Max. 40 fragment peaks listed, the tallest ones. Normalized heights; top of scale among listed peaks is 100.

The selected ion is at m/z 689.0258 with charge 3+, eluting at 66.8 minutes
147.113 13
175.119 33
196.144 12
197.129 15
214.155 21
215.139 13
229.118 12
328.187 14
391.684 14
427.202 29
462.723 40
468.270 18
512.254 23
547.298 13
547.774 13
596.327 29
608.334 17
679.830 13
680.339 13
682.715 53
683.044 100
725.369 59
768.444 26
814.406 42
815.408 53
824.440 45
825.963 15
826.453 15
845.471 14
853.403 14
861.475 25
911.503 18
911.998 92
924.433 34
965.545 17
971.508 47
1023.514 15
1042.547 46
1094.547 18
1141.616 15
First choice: no peptide assigned

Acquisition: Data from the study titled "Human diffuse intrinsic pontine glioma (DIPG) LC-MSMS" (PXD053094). Biological source: Homo sapiens. Sample details: material: anti-Flag immunoprecipitate from whole-cell lysate; extract: Flag affinity pull-down, SDS-PAGE gel bands. The digest was prepared with trypsin. Fragmentation by HCD; spectra measured on Q Exactive HF.